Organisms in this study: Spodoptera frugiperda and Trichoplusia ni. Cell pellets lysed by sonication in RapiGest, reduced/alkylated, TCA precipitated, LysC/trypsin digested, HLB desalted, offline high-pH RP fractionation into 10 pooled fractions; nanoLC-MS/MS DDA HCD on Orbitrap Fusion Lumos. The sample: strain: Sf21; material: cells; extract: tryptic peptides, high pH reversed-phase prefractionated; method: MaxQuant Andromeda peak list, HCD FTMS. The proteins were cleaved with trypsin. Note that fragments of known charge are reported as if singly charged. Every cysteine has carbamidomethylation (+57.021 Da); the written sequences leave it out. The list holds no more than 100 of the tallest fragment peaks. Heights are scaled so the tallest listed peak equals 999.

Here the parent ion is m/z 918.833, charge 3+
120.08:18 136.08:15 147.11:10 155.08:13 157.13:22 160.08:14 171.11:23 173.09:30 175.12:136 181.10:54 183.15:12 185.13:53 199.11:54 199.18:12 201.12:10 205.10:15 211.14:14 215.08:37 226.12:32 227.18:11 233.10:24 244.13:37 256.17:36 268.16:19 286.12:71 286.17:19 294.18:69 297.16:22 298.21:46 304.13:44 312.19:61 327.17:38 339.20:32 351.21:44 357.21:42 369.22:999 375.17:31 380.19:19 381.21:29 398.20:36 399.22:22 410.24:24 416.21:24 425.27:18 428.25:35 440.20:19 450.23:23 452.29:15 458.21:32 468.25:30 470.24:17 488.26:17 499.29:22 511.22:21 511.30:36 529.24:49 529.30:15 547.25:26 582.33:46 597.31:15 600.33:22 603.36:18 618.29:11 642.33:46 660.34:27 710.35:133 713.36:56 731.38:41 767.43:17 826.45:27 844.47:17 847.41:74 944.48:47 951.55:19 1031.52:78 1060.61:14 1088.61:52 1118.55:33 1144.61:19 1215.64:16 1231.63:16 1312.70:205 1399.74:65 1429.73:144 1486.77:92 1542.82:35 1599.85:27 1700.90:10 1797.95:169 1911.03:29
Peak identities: [(175.12, "y1"), (369.22, "y3"), (710.35, "y6"), (847.41, "y7"), (1031.52, "y9"), (1144.61, "y10"), (1215.64, "y11"), (1312.70, "y12"), (1399.74, "y13"), (1486.77, "y14"), (1599.85, "y15"), (1700.90, "y16"), (1797.95, "y17"), (1911.03, "y18"), (233.10, "b2"), (304.13, "b3"), (375.17, "b4"), (547.25, "b6"), (660.34, "b7"), (731.38, "b8"), (844.47, "b9"), (351.21, "y3-18"), (215.08, "b2-18"), (286.12, "b3-18"), (458.21, "b5-18"), (642.33, "b7-18"), (713.36, "b8-18"), (826.45, "b9-18"), (205.10, "a2"), (155.08, "int(TA-18)"), (157.13, "int(AL-28)"), (171.11, "int(PT-28)"), (173.09, "int(TA)"), (181.10, "int(PT-18)"), (183.15, "int(LP-28)"), (185.13, "int(AL)"), (199.11, "int(PT)"), (199.18, "int(IL-28)"), (201.12, "int(LS)"), (211.14, "int(LP)"), (226.12, "int(TAA-18)"), (227.18, "int(IL)"), (244.13, "int(TAA)"), (256.17, "int(ALA)"), (294.18, "int(LPT-18)"), (298.21, "int(LAI)"), (312.19, "int(LPT)"), (357.21, "int(ATAL)"), (399.22, "int(PTLS)"), (425.27, "int(ILPT)"), (603.36, "int(PALLAH)")]
Match: MTAATALAILPTLSSPALLAHPEDPPR, probability 0.99
PTMs: none
Share of listed intensity explained: 75%
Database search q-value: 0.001
Order taken from the database: M1-T2, T5-A6, L19-A20, P22-D24